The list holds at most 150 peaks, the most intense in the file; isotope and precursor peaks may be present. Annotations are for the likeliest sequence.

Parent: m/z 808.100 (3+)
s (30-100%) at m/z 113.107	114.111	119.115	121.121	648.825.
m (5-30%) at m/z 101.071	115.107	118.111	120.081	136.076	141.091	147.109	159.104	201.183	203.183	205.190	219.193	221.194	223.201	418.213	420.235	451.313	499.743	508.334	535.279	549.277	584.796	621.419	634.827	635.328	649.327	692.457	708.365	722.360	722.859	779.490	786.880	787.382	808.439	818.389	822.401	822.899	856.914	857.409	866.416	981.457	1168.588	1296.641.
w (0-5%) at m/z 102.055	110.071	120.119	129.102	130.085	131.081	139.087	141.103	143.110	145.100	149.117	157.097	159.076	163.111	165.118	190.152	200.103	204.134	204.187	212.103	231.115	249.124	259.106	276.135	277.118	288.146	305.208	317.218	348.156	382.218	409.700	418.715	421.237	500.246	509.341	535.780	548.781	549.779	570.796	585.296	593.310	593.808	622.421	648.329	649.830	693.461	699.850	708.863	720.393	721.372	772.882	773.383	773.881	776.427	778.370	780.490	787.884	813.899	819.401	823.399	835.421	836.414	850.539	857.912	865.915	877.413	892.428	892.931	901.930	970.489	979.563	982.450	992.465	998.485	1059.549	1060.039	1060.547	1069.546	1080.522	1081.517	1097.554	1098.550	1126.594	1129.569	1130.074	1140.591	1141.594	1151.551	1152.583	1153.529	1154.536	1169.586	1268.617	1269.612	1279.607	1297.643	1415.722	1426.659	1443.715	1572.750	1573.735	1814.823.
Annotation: {"451.313": "y1 +K[iTRAQ8plex]", "508.334": "y2 +G", "621.419": "y3 +L", "692.457": "y4 +A", "779.490": "y5 +S", "979.563": "y7 +EA", "420.235": "b1 +[iTRAQ8plex]-D", "720.393": "b4 +SGR", "835.421": "b5 +D", "418.213": "b5^2+", "998.485": "b6 +Y", "499.743": "b6^2+", "1097.554": "b7 +V", "549.277": "b7^2+", "1168.588": "b8 +A", "584.796": "b8^2+", "1296.641": "b9 +Q", "648.825": "b9^2+", "1443.715": "b10 +F", "722.360": "b10^2+", "1572.750": "b11 +E", "786.880": "b11^2+", "822.401": "b12^2+ +A", "865.915": "b13^2+ +S", "818.389": "b5-NH3", "409.700": "b5-NH3^2+", "981.457": "b6-NH3", "1080.522": "b7-NH3", "1151.551": "b8-NH3", "1279.607": "b9-NH3", "778.370": "b11-NH3^2+", "856.914": "b13-H2O^2+", "857.409": "b13-NH3^2+", "892.428": "b14-H2O^2+", "892.931": "b14-NH3^2+", "970.489": "a6", "1140.591": "a8", "1415.722": "a10", "131.081": "internal-AS-CO", "159.076": "internal-AS", "200.103": "internal-AQ", "249.124": "internal-FE-CO", "259.106": "internal-FE-H2O", "276.135": "internal-QF", "277.118": "internal-FE", "348.156": "internal-FEA", "101.071": "imm(Q)", "102.055": "imm(E)", "136.076": "imm(Y)", "113.107": "reporter ion", "114.111": "reporter ion", "115.107": "reporter ion", "118.111": "reporter ion", "119.115": "reporter ion", "120.119": "reporter ion", "121.121": "reporter ion", "418.715": "b5^2+ M+1", "421.237": "b1 M+1", "500.246": "b6^2+ M+1", "509.341": "y2 M+1", "549.779": "b7^2+ M+1", "585.296": "b8^2+ M+1", "622.421": "y3 M+1", "649.327": "b9^2+ M+1", "649.830": "b9^2+ M+2", "693.461": "y4 M+1", "722.859": "b10^2+ M+1", "780.490": "y5 M+1", "787.382": "b11^2+ M+1", "787.884": "b11^2+ M+2", "822.899": "b12^2+ M+1", "823.399": "b12^2+ M+2", "857.912": "b13-NH3^2+ M+1", "866.416": "b13^2+ M+1", "1081.517": "b7-NH3 M+1", "1098.550": "b7 M+1", "1141.594": "a8 M+1", "1169.586": "b8 M+1", "1297.643": "b9 M+1"}
Assignment: [iTRAQ8plex]-DSGRDYVAQFEASALGK[iTRAQ8plex]
Confidence: 0.99
Next best: -
Modified residues: an iTRAQ 8-plex tag on the N-terminus and an iTRAQ 8-plex tag on K17
Monoisotopic mass: 2421.2750 Da
Bonds covered: 14 of 16
Neutral mass: 2421.278 Da
Residues the ladder does not order: S2-R4

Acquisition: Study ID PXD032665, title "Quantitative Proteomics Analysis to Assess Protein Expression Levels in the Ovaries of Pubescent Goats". The sample material stems from Capra hircus. Sample details: strain: Anhui white goat; material: ovary; itraq mix: prepubertal and pubertal ovaries. Protein cleavage by trypsin. The mass spectrometer used for acquisition was Q Exactive HF.